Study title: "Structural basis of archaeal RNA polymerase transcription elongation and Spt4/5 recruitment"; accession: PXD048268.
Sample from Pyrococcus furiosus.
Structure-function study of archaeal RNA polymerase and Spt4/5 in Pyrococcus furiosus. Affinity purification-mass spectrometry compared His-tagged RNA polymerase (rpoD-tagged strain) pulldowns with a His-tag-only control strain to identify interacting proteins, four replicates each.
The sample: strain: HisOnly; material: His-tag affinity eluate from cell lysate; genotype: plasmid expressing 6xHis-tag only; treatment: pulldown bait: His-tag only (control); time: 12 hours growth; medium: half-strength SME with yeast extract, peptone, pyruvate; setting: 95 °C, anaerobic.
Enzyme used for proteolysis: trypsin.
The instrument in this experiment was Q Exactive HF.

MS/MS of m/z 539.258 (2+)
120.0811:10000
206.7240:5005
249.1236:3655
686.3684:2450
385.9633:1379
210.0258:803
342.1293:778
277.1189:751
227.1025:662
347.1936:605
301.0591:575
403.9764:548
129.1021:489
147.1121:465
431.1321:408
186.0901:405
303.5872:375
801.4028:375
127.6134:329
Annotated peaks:
120.0811 imm F
249.1236 a2
686.3684 y6
342.1293 internal EDP
277.1189 b2
227.1025 internal PE
347.1936 y3
129.1021 y1-H2O
147.1121 y1
801.4028 y7
Potential peptides:
1. FEDPELAEK, probability 0.98
Modifications: none
Chemical formula: C48H72N10O18
Calculated monoisotopic mass: 1076.5026 Da
Protein match: Sulfhydrogenase 1 subunit gamma (hydG, Q8U2E4)
Neutral mass: 1076.501 Da
Order taken from the database: F1-E2, P4-L6, A7-E8